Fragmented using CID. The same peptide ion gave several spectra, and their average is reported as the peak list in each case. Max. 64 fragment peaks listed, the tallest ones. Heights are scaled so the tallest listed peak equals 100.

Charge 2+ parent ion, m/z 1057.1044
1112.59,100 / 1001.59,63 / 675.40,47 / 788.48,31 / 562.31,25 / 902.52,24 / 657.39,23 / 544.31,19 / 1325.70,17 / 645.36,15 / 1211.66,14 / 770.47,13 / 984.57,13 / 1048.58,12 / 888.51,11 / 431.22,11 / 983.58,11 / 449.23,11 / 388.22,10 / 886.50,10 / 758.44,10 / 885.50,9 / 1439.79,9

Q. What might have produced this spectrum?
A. ITFSLLLNVPEQLSAVAAAR [confident, 99%]

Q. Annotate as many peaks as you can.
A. {"388.22": "y4", "431.22": "b4-H2O", "449.23": "b4", "544.31": "b5-H2O", "562.31": "b5", "645.36": "y7", "657.39": "b6-H2O", "675.40": "b6", "758.44": "y8", "770.47": "b7-H2O", "788.48": "b7", "885.50": "b8-NH3", "886.50": "y9", "902.52": "b8", "983.58": "b9-H2O", "984.57": "b9-NH3", "1001.59": "b9", "1048.58": "parent-NH3²⁺", "1112.59": "y11", "1211.66": "y12", "1325.70": "y13"}

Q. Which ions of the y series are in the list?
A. y4, y7, y8, y9, y11, y12 and y13.

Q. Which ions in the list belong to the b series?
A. b4, b5, b6, b7, b8 and b9.

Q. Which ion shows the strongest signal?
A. It is y11 at m/z 1112.59: the last 11 residues (PEQLSAVAAAR), charge 1+.